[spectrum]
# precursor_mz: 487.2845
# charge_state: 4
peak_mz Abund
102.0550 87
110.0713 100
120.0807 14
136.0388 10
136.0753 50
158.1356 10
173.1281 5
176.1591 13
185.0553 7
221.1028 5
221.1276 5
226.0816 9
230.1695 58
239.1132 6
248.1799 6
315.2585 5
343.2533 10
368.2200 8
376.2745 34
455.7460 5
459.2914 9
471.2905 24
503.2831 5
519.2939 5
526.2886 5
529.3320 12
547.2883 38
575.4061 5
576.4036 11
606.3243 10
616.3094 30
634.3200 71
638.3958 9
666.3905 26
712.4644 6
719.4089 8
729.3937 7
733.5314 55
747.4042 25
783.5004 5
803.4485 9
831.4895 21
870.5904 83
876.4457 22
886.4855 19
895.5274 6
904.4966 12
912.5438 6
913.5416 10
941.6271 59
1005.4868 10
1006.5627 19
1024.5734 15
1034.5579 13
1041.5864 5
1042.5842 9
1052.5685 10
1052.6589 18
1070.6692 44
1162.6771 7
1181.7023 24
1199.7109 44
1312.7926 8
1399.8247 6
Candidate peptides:
#1 [TMT6plex]-WMSLEEAHK[TMT6plex]K[TMT6plex] [very strong]
Modified residues: a TMT 6/10/11-plex tag on the N-terminus, a TMT 6/10/11-plex tag on K9 and a TMT 6/10/11-plex tag on K10
Molecular formula: C80[13C]12H147N18[15N]3O22S
Calculated mass: 1945.1064 Da
Matched intensity: 66%
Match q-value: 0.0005
Residues whose order the peaks leave open: W1-M2
Assignments: [(376.2745, "y1"), (733.5314, "y2"), (870.5904, "y3"), (941.6271, "y4"), (1070.6692, "y5"), (1199.7109, "y6"), (1312.7926, "y7"), (1399.8247, "y8"), (547.2883, "b2"), (634.3200, "b3"), (747.4042, "b4"), (876.4457, "b5"), (1005.4868, "b6"), (1052.6589, "y5-H2O"), (1181.7023, "y6-H2O"), (616.3094, "b3-H2O"), (729.3937, "b4-H2O"), (519.2939, "a2"), (606.3243, "a3"), (719.4089, "a4"), (102.0550, "immonium E"), (110.0713, "immonium H"), (230.1695, "cleaved tag")]

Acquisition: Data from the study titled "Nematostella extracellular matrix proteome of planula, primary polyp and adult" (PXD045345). Source species: Nematostella vectensis. Experimental condition: material: decellularized mesoglea (extracellular matrix). Peptides were generated by digestion with trypsin. Which instrument? Q Exactive.